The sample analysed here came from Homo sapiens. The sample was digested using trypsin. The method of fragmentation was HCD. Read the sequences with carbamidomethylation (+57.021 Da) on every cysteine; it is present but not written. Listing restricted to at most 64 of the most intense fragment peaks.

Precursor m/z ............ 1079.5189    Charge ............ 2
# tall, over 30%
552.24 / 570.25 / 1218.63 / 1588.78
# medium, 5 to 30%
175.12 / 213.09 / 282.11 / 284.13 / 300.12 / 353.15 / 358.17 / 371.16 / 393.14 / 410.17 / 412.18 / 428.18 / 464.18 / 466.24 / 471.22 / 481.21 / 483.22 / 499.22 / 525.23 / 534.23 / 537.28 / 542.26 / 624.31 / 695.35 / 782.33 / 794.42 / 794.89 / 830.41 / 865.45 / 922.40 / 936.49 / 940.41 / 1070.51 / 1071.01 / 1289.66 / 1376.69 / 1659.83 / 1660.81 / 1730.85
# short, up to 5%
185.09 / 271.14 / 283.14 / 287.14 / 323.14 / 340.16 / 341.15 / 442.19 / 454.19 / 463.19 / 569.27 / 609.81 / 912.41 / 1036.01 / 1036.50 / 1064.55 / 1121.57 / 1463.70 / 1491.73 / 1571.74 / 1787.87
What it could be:
  SPN[Deamidated]AGAAPDSAPGQAAVASAYQR, probability 99%
Modifications: deamidation on N3
Elemental formula: C90H140N28O34
Explained intensity: 91%
Protein: Phenylethanolamine N-methyltransferase (PNMT, P11086)
Residues: 7-29
Species: Homo sapiens
Precursor neutral mass: 2157.023 Da
Order not fixed by the main ion series: Y21-Q22
Assigned peaks: y1 at 175.12 | b2 at 185.09 | int PN[Deamidated] at 213.09 | int QAA at 271.14 | b3-H2O at 282.11 | int PGQ at 283.14 | int PN[Deamidated]A at 284.13 | b3 at 300.12 | int PN[Deamidated]AG at 341.15 | b4-H2O at 353.15 | b4 at 371.16 | b5-H2O at 410.17 | int PN[Deamidated]AGA at 412.18 | b5 at 428.18 | y3 at 466.24 | a6 at 471.22 | b6-H2O at 481.21 | int PN[Deamidated]AGAA at 483.22 | b6 at 499.22 | int PDSAPG at 525.23 | y4 at 537.28 | a7 at 542.26 | b7-H2O at 552.24 | b7 at 570.25 | y12 2+ at 609.81 | y5 at 624.31 | y6 at 695.35 | b9 at 782.33 | y7 at 794.42 | y16 2+ at 794.89 | y17 2+ at 830.41 | y8 at 865.45 | a11 at 912.41 | b11-H2O at 922.40 | y9 at 936.49 | b11 at 940.41 | y22 2+ at 1036.01 | y10 at 1064.55 | p-H2O 2+ at 1070.51 | p-NH3 2+ at 1071.01 | y11 at 1121.57 | y12 at 1218.63 | y13 at 1289.66 | y14 at 1376.69 | b17 at 1463.70 | y15 at 1491.73 | y16-NH3 at 1571.74 | y16 at 1588.78 | y17 at 1659.83 | y18 at 1730.85 | y19 at 1787.87